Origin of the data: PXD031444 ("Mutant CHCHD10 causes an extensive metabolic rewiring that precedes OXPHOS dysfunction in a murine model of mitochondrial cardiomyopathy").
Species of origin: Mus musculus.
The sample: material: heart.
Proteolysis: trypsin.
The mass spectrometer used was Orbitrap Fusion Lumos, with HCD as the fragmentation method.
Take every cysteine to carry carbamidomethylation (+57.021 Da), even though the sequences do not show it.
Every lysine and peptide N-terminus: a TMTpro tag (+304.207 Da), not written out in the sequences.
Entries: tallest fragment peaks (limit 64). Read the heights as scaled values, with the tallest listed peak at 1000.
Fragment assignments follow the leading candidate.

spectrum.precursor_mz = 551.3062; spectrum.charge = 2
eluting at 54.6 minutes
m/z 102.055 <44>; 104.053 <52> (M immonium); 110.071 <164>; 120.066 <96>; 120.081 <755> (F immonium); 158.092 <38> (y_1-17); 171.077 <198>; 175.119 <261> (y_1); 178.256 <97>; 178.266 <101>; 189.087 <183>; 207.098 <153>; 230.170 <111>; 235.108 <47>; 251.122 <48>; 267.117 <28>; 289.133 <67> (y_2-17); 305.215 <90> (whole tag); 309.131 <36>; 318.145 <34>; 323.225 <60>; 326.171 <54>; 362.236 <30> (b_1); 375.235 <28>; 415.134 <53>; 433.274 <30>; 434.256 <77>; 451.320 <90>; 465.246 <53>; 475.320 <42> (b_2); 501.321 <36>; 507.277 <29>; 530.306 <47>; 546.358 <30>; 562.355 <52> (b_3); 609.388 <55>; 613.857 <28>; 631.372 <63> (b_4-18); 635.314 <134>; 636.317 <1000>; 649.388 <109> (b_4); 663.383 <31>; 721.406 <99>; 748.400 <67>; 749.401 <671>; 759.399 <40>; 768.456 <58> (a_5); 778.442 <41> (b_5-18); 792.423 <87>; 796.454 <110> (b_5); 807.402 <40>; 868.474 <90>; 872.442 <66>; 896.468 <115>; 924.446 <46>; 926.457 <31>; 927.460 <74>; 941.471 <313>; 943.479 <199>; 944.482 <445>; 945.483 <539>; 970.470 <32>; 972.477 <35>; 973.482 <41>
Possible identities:
1. GLSSFMR (secure)
PTMs: only the fixed ones; Calculated mass: 1100.5973 Da; Error: +0.5 ppm; Bonds covered: 6 of 6; Stretches of unproven order: none